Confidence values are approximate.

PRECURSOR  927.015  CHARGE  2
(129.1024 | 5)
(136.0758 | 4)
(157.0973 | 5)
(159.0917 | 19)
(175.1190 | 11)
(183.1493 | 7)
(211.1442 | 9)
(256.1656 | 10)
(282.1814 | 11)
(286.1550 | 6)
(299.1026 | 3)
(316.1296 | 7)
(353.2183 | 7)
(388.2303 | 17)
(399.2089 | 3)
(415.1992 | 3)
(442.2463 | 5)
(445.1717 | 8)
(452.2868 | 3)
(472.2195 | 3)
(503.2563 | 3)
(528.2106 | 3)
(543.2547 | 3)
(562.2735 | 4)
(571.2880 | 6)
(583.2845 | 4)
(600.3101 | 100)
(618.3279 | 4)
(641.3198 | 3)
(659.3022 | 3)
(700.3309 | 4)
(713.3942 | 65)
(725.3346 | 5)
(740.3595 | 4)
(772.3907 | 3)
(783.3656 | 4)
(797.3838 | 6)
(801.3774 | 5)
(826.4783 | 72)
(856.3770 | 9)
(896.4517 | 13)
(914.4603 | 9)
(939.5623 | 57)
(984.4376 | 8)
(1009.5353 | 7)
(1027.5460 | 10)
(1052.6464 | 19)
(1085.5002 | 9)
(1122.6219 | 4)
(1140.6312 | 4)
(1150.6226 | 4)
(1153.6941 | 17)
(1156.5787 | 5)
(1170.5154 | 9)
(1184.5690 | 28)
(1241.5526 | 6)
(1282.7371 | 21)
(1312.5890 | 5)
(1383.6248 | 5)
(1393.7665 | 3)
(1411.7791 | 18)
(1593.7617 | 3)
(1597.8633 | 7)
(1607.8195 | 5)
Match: GVVWEETLILLPDNVR - 99%
Modified residues: none; Formula: C85H137N21O25; Monoisotopic mass: 1852.0094 Da; Matched intensity: 77%; Backbone bonds with an ion: 13 of 15; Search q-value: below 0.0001; Taxon: Drosophila melanogaster; Measured neutral mass: 1852.015 Da
Assignments: 129.1024 is a(2); 157.0973 is b(2); 159.0917 is immonium W; 175.1190 is y(1); 183.1493 is LP-CO internal; 211.1442 is LP internal; 256.1656 is b(3); 286.1550 is VW internal; 316.1296 is WE internal; 388.2303 is y(3); 415.1992 is VWE internal; 442.2463 is b(4); 445.1717 is WEE internal; 503.2563 is y(4); 571.2880 is b(5); 583.2845 is y(5)-NH3; 600.3101 is y(5); 700.3309 is b(6); 713.3942 is y(6); 783.3656 is b(7)-H2O; 801.3774 is b(7); 826.4783 is y(7); 896.4517 is b(8)-H2O; 914.4603 is b(8); 939.5623 is y(8); 1009.5353 is b(9)-H2O; 1027.5460 is b(9); 1052.6464 is y(9); 1122.6219 is b(10)-H2O; 1140.6312 is b(10); 1153.6941 is y(10); 1282.7371 is y(11); 1393.7665 is y(12)-H2O; 1411.7791 is y(12); 1597.8633 is y(13)

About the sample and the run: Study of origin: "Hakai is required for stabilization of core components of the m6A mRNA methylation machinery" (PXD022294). Material from Drosophila melanogaster was analysed. Experimental condition: strain: S2R+; material: cells; genotype: control knockdown (lacZ dsRNA). Cleavage enzyme: trypsin. The spectra come from Q Exactive Plus, and fragmentation was by HCD.